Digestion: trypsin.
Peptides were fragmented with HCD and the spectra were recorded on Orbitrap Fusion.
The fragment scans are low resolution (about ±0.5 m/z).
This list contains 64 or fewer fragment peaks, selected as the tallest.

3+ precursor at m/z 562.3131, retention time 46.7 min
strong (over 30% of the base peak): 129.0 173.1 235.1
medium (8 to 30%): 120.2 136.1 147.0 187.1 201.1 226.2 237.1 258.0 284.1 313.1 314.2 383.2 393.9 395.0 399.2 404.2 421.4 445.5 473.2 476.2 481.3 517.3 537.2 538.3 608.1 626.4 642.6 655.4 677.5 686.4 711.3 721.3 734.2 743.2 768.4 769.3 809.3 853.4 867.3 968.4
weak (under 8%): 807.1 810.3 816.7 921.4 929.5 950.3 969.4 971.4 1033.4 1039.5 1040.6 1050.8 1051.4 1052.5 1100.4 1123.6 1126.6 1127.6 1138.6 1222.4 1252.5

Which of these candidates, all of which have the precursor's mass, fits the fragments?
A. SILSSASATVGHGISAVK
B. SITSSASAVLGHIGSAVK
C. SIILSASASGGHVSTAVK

A - SILSSASATVGHGISAVK. Number of matched b and y ions: 14 for A, 9 for B and 6 for C.

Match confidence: 0.99
Assignments: 147.0 y1; 404.2 y4; 517.3 y5; 711.3 y7; 768.4 y8; 867.3 y9; 968.4 y10; 1039.5 y11; 1126.6 y12; 686.4 y15 2+; 743.2 y16 2+; 201.1 b2; 129.0 y1-H2O; 677.5 y15-H2O 2+; 383.2 b4-H2O; 173.1 a2; 969.4 y10 isotope